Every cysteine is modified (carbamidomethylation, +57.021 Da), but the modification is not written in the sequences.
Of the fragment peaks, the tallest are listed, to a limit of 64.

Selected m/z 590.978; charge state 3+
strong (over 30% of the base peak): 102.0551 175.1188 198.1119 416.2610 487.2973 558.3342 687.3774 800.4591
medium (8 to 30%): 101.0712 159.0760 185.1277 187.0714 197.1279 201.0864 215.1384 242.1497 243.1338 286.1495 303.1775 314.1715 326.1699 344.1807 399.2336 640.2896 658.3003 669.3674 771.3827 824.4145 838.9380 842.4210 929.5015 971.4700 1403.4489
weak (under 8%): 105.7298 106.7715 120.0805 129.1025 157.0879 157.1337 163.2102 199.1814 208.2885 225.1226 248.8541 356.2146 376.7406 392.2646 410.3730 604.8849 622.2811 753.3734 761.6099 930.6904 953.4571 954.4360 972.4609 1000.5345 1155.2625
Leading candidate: DAQTK[+114.0317]LAELEAALQR [high, 90%]
Modifications: glutarylation on K5
Calculated monoisotopic mass: 1769.9159 Da
Matched intensity: 81%
Protein match: Keratin, type II cytoskeletal 8 (Krt8, P11679)
Organism: Mus musculus
Residues the ladder does not order: D1-A2, Q3-K5
Ions assigned:
y1 175.1188
y2 303.1775
y3 416.2610
y4 487.2973
y5 558.3342
y6 687.3774
y7 800.4591
y8 929.5015
y9 1000.5345
b2 187.0714
b5 658.3003
b6 771.3827
b7 842.4210
b8 971.4700
y2-NH3 286.1495
y3-NH3 399.2336
y6-H2O 669.3674
b5-H2O 640.2896
b6-H2O 753.3734
b7-H2O 824.4145
b8-H2O 953.4571
b8-NH3 954.4360
a2 159.0760
int LA-CO 157.1337
int LA 185.1277
int AE 201.0864
int EL-CO 215.1384
int EL-H2O 225.1226
int LQ 242.1497
int EL 243.1338
int LAE 314.1715
int TK[+114.0317]-H2O 326.1699
int TK[+114.0317] 344.1807
int K[+114.0317]L 356.2146
imm. Q 101.0712
imm. E 102.0551

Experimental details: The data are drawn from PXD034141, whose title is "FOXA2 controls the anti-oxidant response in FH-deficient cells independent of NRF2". The sample was prepared from Mus musculus. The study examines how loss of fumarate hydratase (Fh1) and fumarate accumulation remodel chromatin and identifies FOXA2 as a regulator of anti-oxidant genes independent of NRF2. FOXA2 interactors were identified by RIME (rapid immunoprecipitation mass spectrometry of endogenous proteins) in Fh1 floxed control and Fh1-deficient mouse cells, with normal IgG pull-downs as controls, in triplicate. Sample details: strain: Fh1-/- clone 1 cell line; material: cells; genotype: Fh1 knockout; time: 48 hours culture; extract: RIME immunoprecipitation, on-bead tryptic digest. Enzyme: trypsin. These are HCD spectra acquired on Q Exactive HF.